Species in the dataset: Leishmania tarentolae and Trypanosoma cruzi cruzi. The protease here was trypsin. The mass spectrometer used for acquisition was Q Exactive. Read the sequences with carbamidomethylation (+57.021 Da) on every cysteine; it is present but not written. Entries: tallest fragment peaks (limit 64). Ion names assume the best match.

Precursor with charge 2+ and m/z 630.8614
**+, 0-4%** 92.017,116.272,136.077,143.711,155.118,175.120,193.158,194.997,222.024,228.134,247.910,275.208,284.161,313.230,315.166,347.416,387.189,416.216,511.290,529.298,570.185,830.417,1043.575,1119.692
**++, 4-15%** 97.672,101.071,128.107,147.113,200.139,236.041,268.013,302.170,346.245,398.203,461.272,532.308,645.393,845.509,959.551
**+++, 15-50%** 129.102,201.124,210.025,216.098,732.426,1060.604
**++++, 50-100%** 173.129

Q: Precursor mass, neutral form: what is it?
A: 1259.708 Da, where the mass equals 2 times (m/z − 1.00728).

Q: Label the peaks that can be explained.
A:
147.113 → y1+
275.208 → y2+
346.245 → y3+
461.272 → y4+
532.308 → y5+
645.393 → y6+
732.426 → y7+
845.509 → y8+
959.551 → y9+
1060.604 → y10+
201.124 → b2+
302.170 → b3+
416.216 → b4+
529.298 → b5+
129.102 → y1-H2O+
1043.575 → y10-NH3+
284.161 → b3-H2O+
398.203 → b4-H2O+
511.290 → b5-H2O+
173.129 → a2+
200.139 → internal AK
216.098 → internal TN
228.134 → internal NL
315.166 → internal VTN
387.189 → internal SIAD

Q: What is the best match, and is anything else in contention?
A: TVTNLSIADAKK (confidence 99%)

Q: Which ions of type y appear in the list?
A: y1, y2, y3, y4, y5, y6, y7, y8, y9 and y10.

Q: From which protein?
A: Ribosomal protein l7/l12-like protein (LtaPh_1401400, A0A640KCL6, Leishmania tarentolae), residues 134 to 145.